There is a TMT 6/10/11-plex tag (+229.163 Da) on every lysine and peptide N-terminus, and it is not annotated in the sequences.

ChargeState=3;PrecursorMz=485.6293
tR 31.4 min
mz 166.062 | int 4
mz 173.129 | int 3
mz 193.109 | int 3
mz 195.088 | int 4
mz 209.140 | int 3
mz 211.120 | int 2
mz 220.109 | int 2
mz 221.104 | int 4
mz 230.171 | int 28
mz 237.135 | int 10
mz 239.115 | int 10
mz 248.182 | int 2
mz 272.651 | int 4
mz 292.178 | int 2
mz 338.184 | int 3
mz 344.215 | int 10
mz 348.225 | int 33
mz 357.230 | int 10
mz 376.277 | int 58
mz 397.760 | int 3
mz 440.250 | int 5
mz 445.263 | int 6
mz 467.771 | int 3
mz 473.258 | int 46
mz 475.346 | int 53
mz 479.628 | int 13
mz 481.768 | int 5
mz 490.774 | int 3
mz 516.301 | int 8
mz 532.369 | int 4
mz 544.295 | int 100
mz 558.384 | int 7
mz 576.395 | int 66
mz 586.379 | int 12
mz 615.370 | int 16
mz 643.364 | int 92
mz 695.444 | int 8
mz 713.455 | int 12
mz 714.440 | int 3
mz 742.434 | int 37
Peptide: NEAVVHTVK
Posterior probability: 0.99
PTMs: only the fixed ones; Formula: C59[13C]8H113N15[15N]2O18; Share of listed intensity explained: 94%; Bond coverage: 8 of 8; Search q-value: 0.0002; Precursor neutral mass: 1453.866 Da
Assigned peaks:
mz 166.062 | int 4 | ann unknown
mz 173.129 | int 3 | ann unknown
mz 193.109 | int 3 | ann unknown
mz 195.088 | int 4 | ann unknown
mz 209.140 | int 3 | ann internal VH-28
mz 211.120 | int 2 | ann internal HT-28
mz 220.109 | int 2 | ann unknown
mz 221.104 | int 4 | ann internal HT-18
mz 230.171 | int 28 | ann intact tag
mz 237.135 | int 10 | ann internal VH
mz 239.115 | int 10 | ann internal HT
mz 248.182 | int 2 | ann unknown
mz 272.651 | int 4 | ann unknown
mz 292.178 | int 2 | ann unknown
mz 338.184 | int 3 | ann internal VHT
mz 344.215 | int 10 | ann b1
mz 348.225 | int 33 | ann y4-18^2+
mz 357.230 | int 10 | ann y4^2+
mz 376.277 | int 58 | ann y1
mz 397.760 | int 3 | ann y5-18^2+
mz 440.250 | int 5 | ann b6^2+
mz 445.263 | int 6 | ann a2
mz 467.771 | int 3 | ann unknown
mz 473.258 | int 46 | ann b2
mz 475.346 | int 53 | ann y2
mz 479.628 | int 13 | ann precursor-18^3+
mz 481.768 | int 5 | ann b7-18^2+
mz 490.774 | int 3 | ann b7^2+
mz 516.301 | int 8 | ann a3
mz 532.369 | int 4 | ann unknown
mz 544.295 | int 100 | ann b3
mz 558.384 | int 7 | ann y3-18
mz 576.395 | int 66 | ann y3
mz 586.379 | int 12 | ann unknown
mz 615.370 | int 16 | ann a4
mz 643.364 | int 92 | ann b4
mz 695.444 | int 8 | ann y4-18
mz 713.455 | int 12 | ann y4
mz 714.440 | int 3 | ann a5
mz 742.434 | int 37 | ann b5

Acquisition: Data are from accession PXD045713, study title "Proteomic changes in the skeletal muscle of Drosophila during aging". The sample under study is from Drosophila melanogaster. Recorded for this sample: run type: fraction series; strain: w1118; material: thorax (skeletal muscle), male; mixed conditions: age 1 week and 8 weeks; fraction: 14. Cleaved with trypsin. Measured on Orbitrap Fusion (HCD).